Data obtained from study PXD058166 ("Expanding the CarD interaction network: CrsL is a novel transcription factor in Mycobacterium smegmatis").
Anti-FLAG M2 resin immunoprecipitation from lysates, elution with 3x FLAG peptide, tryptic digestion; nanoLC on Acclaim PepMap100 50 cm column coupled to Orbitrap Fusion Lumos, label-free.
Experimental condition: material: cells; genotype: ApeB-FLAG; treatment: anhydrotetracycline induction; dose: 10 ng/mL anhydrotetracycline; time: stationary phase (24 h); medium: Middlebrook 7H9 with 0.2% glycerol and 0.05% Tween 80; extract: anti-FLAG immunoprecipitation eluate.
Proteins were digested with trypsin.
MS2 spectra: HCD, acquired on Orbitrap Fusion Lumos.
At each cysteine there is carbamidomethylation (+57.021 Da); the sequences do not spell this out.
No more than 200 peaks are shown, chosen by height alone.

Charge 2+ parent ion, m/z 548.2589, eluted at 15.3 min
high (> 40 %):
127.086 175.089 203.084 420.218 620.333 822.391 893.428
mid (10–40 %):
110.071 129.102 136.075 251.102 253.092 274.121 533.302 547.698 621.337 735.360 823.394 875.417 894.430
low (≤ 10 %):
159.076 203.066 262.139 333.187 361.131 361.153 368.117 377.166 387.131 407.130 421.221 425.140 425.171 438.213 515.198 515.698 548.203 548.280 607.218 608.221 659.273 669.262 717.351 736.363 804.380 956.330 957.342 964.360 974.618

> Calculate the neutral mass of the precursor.
It comes to 1094.503 Da, via (m/z − 1.00728) × 2.

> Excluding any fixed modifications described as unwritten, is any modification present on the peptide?
No.

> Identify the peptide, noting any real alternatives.
AMASDSISSAR (0.99)

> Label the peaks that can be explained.
159.076 -> AS internal; 175.089 -> a2; 203.066 -> SD internal; 203.084 -> b2; 274.121 -> b3; 333.187 -> y3; 361.131 -> ASDS internal; 361.153 -> b4; 420.218 -> y4; 421.221 -> y4 13C; 438.213 -> y9-H2O(2+); 533.302 -> y5; 620.333 -> y6; 621.337 -> y6 13C; 717.351 -> y7-H2O; 735.360 -> y7; 736.363 -> y7 13C; 804.380 -> y8-H2O; 822.391 -> y8; 823.394 -> y8 13C; 875.417 -> y9-H2O; 893.428 -> y9; 894.430 -> y9 13C

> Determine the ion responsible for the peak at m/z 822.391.
Peak at m/z 822.391, assigned y8: the last 8 residues (SDSISSAR), charge 1+.

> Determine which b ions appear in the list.
b2, b3 and b4.

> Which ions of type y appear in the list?
y3, y4, y5, y6, y7, y8 and y9.